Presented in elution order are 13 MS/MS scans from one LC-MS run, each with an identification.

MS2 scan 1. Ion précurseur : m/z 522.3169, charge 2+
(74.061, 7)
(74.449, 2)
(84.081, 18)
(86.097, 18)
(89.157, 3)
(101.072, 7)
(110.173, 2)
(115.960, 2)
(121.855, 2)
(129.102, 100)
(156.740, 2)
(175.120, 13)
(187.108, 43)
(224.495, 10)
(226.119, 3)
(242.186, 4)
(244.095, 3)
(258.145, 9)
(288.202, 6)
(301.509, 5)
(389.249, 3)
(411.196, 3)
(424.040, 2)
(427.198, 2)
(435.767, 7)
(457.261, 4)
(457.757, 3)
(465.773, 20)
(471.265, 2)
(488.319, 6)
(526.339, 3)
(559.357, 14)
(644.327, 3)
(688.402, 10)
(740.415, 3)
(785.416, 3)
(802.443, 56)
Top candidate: IKNEAVTIR (high, 99%)
Annotation: 175.120 = y1; 288.202 = y2; 389.249 = y3; 488.319 = y4; 559.357 = y5; 688.402 = y6; 802.443 = y7; 465.773 = y8++; 242.186 = b2; 785.416 = y7-NH3; 457.261 = y8-NH3++; 74.061 = Imm-T; 84.081 = Imm-K-NH3; 86.097 = Imm-L/I

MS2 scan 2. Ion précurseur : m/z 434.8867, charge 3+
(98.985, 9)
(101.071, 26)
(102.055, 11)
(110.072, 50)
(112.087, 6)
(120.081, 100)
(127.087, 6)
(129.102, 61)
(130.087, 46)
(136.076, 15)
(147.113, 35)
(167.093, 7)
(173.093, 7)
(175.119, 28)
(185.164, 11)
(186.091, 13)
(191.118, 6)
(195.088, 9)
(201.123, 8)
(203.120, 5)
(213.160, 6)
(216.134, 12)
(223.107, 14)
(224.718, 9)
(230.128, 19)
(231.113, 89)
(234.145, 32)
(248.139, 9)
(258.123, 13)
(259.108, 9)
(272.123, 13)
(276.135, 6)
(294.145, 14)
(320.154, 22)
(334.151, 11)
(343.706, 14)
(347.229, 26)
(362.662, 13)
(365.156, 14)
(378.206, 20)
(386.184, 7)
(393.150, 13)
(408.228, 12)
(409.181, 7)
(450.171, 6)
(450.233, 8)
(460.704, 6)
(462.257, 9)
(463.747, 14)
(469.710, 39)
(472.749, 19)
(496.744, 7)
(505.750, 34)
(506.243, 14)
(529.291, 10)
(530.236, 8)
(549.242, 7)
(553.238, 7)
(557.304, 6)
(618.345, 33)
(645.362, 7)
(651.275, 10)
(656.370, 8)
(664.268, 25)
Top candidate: QFQSGHGVDLSK (high, 99%)
Annotation: 147.113 = y1; 234.145 = y2; 347.229 = y3; 462.257 = y4; 618.345 = y6; 378.206 = y7++; 450.233 = y9++; 276.135 = b2; 129.102 = y1-H2O; 130.087 = y1-NH3; 216.134 = y2-H2O; 505.750 = y10-NH3++; 258.123 = b2-H2O; 259.108 = b2-NH3; 386.184 = b3-H2O; 530.236 = b5-H2O; 334.151 = b6-H2O++; 362.662 = b7-H2O++; 469.710 = b9-H2O++; 101.071 = a1; 248.139 = a2; 167.093 = internal-GH-CO; 195.088 = internal-GH; 201.123 = internal-LS; 272.123 = internal-GVD; 409.181 = internal-HGVD; 110.072 = Imm-H; 120.081 = Imm-F

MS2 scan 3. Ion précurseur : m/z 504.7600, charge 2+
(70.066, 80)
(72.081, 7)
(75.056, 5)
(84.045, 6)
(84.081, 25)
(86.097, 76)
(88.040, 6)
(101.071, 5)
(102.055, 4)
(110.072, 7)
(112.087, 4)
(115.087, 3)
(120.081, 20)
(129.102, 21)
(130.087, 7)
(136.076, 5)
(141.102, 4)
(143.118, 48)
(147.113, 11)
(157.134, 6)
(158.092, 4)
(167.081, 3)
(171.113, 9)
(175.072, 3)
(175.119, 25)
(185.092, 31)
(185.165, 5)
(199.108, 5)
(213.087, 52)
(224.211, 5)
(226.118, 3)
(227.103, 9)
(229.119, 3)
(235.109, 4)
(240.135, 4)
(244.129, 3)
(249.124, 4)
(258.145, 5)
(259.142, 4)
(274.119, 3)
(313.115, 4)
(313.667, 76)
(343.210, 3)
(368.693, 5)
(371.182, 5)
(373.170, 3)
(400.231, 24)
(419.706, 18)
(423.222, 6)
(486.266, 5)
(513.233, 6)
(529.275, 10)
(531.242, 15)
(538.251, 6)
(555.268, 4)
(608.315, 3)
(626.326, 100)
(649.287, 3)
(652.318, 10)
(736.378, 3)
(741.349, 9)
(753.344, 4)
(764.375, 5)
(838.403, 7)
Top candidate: GIPDPEGPAR (high, 99%)
Annotation: 175.119 = y1; 343.210 = y3; 400.231 = y4; 529.275 = y5; 626.326 = y6; 313.667 = y6++; 741.349 = y7; 371.182 = y7++; 838.403 = y8; 419.706 = y8++; 171.113 = b2; 158.092 = y1-NH3; 608.315 = y6-H2O; 143.118 = a2; 185.092 = internal-PD-CO; 199.108 = internal-PE-CO; 213.087 = internal-PD; 226.118 = internal-GPA; 227.103 = internal-PE; 70.066 = Imm-P; 84.045 = Imm-E-H2O; 86.097 = Imm-L/I; 88.040 = Imm-D; 102.055 = Imm-E; 112.087 = Imm-R-NH3
Likely interfering peptide: DKESAIDSQDFEK [z=3] - 147.113 = y1; 244.129 = b2; 373.170 = b3; 423.222 = y3; 531.242 = b5; 538.251 = y4; 753.344 = y6

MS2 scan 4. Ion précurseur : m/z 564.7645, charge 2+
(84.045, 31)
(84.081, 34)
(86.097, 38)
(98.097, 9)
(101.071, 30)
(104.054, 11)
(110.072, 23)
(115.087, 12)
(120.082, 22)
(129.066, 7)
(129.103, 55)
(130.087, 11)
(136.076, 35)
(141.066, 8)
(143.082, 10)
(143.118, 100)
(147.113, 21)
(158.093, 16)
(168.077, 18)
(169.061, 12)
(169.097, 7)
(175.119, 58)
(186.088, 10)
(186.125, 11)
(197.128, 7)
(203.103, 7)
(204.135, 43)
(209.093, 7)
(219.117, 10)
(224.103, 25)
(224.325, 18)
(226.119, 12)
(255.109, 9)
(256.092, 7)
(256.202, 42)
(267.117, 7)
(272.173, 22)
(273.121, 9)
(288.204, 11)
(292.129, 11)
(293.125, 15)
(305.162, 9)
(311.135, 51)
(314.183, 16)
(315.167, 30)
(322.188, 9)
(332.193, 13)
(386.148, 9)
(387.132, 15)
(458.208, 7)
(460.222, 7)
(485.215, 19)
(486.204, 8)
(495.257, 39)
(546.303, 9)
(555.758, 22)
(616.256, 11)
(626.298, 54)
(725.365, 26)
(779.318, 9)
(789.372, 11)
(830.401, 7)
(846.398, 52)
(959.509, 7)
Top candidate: QGSMVMYQGK (high, 99%)
Annotation: 147.113 = y1; 204.135 = y2; 332.193 = y3; 495.257 = y4; 626.298 = y5; 725.365 = y6; 186.088 = b2; 273.121 = b3; 129.103 = y1-H2O; 130.087 = y1-NH3; 186.125 = y2-H2O; 314.183 = y3-H2O; 315.167 = y3-NH3; 168.077 = b2-H2O; 169.061 = b2-NH3; 255.109 = b3-H2O; 256.092 = b3-NH3; 386.148 = b4-H2O; 387.132 = b4-NH3; 485.215 = b5-H2O; 486.204 = b5-NH3; 616.256 = b6-H2O; 779.318 = b7-H2O; 101.071 = a1; 158.093 = a2; 555.758 = p-H2O++; 84.045 = Imm-Q-NH3; 84.081 = Imm-K-NH3; 104.054 = Imm-M; 136.076 = Imm-Y

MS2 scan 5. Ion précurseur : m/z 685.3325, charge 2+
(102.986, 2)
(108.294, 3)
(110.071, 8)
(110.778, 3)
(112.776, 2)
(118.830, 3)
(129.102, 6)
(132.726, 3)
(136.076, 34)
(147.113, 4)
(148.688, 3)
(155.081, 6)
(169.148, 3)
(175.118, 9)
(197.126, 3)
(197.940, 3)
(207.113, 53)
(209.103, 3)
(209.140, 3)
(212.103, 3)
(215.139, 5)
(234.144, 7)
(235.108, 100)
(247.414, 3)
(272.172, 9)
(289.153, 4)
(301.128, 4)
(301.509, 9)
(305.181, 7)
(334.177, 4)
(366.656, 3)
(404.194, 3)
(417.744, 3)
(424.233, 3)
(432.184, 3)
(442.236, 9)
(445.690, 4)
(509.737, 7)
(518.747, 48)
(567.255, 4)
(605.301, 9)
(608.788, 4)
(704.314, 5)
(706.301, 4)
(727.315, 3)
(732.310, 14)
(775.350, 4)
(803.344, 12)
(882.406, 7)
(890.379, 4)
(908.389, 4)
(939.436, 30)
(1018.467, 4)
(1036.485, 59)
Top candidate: YAVPGGGYYHASK (high, 99%)
Annotation: 147.113 = y1; 234.144 = y2; 305.181 = y3; 442.236 = y4; 605.301 = y5; 882.406 = y8; 939.436 = y9; 1036.485 = y10; 518.747 = y10++; 235.108 = b2; 334.177 = b3; 129.102 = y1-H2O; 424.233 = y4-H2O; 404.194 = y7-H2O++; 1018.467 = y10-H2O; 509.737 = y10-H2O++; 207.113 = a2; 155.081 = internal-PG; 209.103 = internal-HA; 212.103 = internal-PGG; 301.128 = internal-YH; 110.071 = Imm-H; 136.076 = Imm-Y

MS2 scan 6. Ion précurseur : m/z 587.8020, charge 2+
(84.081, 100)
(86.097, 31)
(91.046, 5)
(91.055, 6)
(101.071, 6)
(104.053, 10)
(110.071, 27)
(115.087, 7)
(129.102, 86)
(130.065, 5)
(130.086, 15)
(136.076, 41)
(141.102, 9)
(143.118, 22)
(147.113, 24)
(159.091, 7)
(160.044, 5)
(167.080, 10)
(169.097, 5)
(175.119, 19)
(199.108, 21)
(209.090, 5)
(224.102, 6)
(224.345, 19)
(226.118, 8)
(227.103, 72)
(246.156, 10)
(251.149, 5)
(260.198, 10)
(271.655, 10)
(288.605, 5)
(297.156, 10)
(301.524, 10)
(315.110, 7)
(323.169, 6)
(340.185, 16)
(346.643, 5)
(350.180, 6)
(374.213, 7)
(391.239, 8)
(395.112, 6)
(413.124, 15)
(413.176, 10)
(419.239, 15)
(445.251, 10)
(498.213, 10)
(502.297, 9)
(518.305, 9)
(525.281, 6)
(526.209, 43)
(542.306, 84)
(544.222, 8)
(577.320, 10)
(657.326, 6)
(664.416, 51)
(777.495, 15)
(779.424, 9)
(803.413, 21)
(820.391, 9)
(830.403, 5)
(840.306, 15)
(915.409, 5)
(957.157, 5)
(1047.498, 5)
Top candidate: KNEPEWMLK (fairly high, 90%)
Annotation: 147.113 = y1; 260.198 = y2; 391.239 = y3; 577.320 = y4; 803.413 = y6; 915.409 = b7; 129.102 = y1-H2O; 130.086 = y1-NH3; 374.213 = y3-NH3; 226.118 = b2-NH3; 84.081 = Imm-K-NH3; 86.097 = Imm-L/I; 104.053 = Imm-M; 159.091 = Imm-W

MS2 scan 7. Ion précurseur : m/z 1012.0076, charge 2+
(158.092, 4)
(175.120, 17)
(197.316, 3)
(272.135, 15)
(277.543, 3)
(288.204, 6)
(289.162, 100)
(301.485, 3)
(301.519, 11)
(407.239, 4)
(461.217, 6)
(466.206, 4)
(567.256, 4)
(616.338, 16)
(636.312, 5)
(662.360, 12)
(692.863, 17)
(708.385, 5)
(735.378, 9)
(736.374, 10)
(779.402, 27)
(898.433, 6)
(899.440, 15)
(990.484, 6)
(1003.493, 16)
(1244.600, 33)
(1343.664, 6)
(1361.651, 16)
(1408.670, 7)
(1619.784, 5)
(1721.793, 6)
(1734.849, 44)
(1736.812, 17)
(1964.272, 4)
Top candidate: ALTGYRPANQGDVLYDNR (fairly high, 90%)
Annotation: 175.120 = y1; 289.162 = y2; 567.256 = y4; 779.402 = y6; 1361.651 = y12; 662.360 = b6; 1244.600 = b12; 1343.664 = b13; 1734.849 = b16; 158.092 = y1-NH3; 272.135 = y2-NH3; 1003.493 = p-NH3++

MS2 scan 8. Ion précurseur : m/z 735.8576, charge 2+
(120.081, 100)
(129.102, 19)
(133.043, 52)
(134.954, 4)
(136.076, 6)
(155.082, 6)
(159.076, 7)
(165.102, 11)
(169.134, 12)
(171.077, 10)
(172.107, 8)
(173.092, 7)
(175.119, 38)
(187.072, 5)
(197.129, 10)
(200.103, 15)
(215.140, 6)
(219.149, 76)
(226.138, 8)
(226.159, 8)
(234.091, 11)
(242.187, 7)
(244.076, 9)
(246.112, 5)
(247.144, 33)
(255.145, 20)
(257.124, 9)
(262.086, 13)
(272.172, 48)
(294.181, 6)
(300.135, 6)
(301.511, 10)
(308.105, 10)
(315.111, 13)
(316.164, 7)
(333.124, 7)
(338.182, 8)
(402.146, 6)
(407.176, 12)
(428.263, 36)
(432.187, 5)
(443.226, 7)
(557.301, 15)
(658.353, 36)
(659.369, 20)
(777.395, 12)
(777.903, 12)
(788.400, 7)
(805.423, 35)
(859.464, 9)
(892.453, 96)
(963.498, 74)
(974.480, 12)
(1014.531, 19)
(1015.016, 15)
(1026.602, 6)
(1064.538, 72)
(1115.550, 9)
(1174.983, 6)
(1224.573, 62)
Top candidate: VFC(cam)TASFTEGVPR (high, 99%)
Annotation: 175.119 = y1; 272.172 = y2; 428.263 = y4; 557.301 = y5; 658.353 = y6; 805.423 = y7; 892.453 = y8; 963.498 = y9; 1064.538 = y10; 1224.573 = y11; 247.144 = b2; 407.176 = b3; 255.145 = y2-NH3; 788.400 = y7-NH3; 219.149 = a2; 155.082 = internal-TA-H2O; 159.076 = internal-AS; 169.134 = internal-VP-CO; 173.092 = internal-TA; 187.072 = internal-EG; 197.129 = internal-VP; 234.091 = internal-C(cam)T-CO; 244.076 = internal-C(cam)T-H2O; 262.086 = internal-C(cam)T; 308.105 = internal-FC(cam); 315.111 = internal-C(cam)TA-H2O; 333.124 = internal-C(cam)TA; 120.081 = Imm-F; 133.043 = Imm-C(cam)

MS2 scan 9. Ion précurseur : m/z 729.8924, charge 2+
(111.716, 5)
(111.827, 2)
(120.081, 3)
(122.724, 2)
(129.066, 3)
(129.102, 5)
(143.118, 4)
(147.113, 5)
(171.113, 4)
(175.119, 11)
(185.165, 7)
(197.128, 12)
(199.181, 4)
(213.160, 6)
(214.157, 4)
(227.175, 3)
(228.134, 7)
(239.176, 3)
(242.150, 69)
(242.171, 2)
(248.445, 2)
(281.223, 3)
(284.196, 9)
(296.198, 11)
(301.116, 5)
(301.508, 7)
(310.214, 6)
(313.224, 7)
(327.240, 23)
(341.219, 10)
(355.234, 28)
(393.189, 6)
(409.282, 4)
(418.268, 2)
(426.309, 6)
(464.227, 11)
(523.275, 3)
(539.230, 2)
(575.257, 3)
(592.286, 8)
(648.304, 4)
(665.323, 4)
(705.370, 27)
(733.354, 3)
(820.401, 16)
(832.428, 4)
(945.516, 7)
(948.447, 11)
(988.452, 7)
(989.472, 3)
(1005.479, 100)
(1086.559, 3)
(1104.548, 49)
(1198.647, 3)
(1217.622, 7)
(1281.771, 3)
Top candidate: AGLLVGQDLQASMR (high, 99%)
Annotation: 175.119 = y1; 393.189 = y3; 464.227 = y4; 592.286 = y5; 705.370 = y6; 820.401 = y7; 948.447 = y8; 1005.479 = y9; 1104.548 = y10; 1217.622 = y11; 129.066 = b2; 242.150 = b3; 355.234 = b4; 575.257 = y5-NH3; 988.452 = y9-NH3; 214.157 = a3; 327.240 = a4; 143.118 = internal-GL-CO; 171.113 = internal-GL; 185.165 = internal-LV-CO; 199.181 = internal-LL-CO; 213.160 = internal-LV; 227.175 = internal-LL; 284.196 = internal-GLL; 301.116 = internal-GQD

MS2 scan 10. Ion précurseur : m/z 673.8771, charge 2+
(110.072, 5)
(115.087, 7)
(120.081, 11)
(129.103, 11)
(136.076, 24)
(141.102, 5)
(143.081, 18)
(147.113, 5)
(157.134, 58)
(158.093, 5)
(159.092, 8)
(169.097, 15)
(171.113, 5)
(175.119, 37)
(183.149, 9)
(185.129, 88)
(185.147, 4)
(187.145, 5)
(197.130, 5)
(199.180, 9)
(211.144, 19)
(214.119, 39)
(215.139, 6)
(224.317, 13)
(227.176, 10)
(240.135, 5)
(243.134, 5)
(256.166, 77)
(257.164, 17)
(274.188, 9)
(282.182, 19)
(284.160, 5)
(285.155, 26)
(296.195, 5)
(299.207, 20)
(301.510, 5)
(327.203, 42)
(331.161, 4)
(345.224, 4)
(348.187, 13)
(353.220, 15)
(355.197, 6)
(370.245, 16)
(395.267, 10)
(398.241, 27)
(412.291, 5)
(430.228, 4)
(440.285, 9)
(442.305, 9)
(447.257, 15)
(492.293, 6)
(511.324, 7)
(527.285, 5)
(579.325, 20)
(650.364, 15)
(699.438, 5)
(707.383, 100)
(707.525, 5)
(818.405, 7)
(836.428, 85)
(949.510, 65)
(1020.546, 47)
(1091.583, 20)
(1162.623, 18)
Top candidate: ALAAALEGASFAVR (high, 99%)
Annotation: 175.119 = y1; 274.188 = y2; 345.224 = y3; 492.293 = y4; 579.325 = y5; 650.364 = y6; 707.383 = y7; 836.428 = y8; 949.510 = y9; 1020.546 = y10; 1091.583 = y11; 1162.623 = y12; 185.129 = b2; 256.166 = b3; 327.203 = b4; 398.241 = b5; 511.324 = b6; 158.093 = y1-NH3; 257.164 = y2-NH3; 157.134 = a2; 299.207 = a4; 370.245 = a5; 115.087 = internal-AA-CO; 143.081 = internal-AA; 171.113 = internal-AV; 214.119 = internal-AAA; 215.139 = internal-LE-CO; 243.134 = internal-LE; 120.081 = Imm-F

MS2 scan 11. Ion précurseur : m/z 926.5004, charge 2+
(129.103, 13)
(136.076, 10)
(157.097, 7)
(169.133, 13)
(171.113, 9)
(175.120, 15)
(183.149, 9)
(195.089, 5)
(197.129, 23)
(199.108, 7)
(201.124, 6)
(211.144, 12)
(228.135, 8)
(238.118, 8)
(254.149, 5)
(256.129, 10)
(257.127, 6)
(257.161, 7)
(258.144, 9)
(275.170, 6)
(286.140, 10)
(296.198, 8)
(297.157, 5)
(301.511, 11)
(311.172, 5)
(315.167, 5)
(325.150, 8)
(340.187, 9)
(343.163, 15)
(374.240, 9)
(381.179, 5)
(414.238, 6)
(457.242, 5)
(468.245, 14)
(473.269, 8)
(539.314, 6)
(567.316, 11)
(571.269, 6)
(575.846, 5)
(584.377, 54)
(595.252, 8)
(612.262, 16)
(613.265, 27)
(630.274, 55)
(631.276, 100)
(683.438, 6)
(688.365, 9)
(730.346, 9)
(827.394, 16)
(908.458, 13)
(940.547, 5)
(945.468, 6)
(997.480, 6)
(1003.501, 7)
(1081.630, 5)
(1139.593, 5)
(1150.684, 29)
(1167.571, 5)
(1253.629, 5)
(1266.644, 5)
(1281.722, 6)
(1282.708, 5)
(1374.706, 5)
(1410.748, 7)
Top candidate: GDLGVEMPLEQVPIVQK (high, 99%)
Annotation: 275.170 = y2; 374.240 = y3; 584.377 = y5; 940.547 = y8; 1150.684 = y10; 575.846 = y10++; 1281.722 = y11; 286.140 = b3; 343.163 = b4; 571.269 = b6; 129.103 = y1-H2O; 257.161 = y2-H2O; 325.150 = b4-H2O; 258.144 = a3; 315.167 = a4; 340.187 = internal-PLE; 468.245 = internal-PLEQ; 567.316 = internal-PLEQV

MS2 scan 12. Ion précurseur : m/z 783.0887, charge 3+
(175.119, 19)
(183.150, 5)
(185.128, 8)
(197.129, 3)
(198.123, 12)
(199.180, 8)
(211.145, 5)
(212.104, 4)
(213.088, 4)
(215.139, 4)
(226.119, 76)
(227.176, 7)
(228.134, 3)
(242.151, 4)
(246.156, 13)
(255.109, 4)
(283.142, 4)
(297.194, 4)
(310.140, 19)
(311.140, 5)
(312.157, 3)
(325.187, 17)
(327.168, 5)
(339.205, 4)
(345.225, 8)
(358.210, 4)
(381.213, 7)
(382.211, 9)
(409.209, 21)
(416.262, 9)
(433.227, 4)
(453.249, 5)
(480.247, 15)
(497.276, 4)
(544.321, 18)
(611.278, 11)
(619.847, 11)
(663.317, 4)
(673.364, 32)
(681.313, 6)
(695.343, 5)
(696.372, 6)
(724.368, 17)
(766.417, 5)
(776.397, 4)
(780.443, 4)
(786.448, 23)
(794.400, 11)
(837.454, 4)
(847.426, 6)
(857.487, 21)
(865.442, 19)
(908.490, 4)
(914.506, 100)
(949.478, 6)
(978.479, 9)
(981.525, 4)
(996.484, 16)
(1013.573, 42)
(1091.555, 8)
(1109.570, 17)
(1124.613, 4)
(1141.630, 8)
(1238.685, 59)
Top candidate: IAGGSPPDVAMLPQVGAIEQAVAR (high, 99%)
Annotation: 175.119 = y1; 246.156 = y2; 345.225 = y3; 416.262 = y4; 544.321 = y5; 673.364 = y6; 786.448 = y7; 857.487 = y8; 914.506 = y9; 1013.573 = y10; 1141.630 = y11; 1238.685 = y12; 619.847 = y12++; 981.525 = y19++; 185.128 = b2; 242.151 = b3; 695.343 = b8; 794.400 = b9; 865.442 = b10; 996.484 = b11; 1109.570 = b12; 1124.613 = y11-NH3; 776.397 = b9-H2O; 847.426 = b10-H2O; 978.479 = b11-H2O; 1091.555 = b12-H2O; 183.150 = internal-LP-CO; 198.123 = internal-PQ-CO; 211.145 = internal-LP; 213.088 = internal-PD; 226.119 = internal-PQ; 228.134 = internal-QV; 310.140 = internal-PPD; 312.157 = internal-PDV; 325.187 = internal-PQV; 339.205 = internal-LPQ; 382.211 = internal-PQVG; 409.209 = internal-PPDV; 453.249 = internal-PQVGA; 480.247 = internal-PPDVA

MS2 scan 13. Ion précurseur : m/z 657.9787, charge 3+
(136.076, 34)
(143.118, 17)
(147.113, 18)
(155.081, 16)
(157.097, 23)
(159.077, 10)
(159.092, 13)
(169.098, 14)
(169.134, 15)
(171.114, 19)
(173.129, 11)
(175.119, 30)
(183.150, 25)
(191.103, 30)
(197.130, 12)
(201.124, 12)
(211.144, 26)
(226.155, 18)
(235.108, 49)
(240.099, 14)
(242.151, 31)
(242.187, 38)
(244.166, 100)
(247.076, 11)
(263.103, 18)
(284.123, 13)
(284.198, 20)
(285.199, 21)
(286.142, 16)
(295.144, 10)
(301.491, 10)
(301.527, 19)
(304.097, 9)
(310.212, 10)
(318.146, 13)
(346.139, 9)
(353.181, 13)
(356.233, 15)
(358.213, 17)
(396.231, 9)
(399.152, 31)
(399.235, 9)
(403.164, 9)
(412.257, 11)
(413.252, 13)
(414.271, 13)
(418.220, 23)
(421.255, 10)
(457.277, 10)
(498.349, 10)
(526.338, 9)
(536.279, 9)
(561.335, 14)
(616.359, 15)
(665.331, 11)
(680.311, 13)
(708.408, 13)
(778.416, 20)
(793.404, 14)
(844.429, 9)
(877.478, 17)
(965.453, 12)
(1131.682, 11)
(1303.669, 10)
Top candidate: GVMDGVQDFDAEFFGIPK (fairly high, 90%)
Annotation: 147.113 = y1; 244.166 = y2; 414.271 = y4; 561.335 = y5; 708.408 = y6; 157.097 = b2; 403.164 = b4; 226.155 = y2-H2O

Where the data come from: The sample material stems from Streptomyces peucetius subsp. caesius. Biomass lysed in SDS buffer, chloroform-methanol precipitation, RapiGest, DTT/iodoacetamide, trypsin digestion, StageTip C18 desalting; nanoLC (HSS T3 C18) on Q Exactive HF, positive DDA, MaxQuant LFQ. Cleavage enzyme: trypsin. MS instrument: Q Exactive HF | fragmentation: HCD.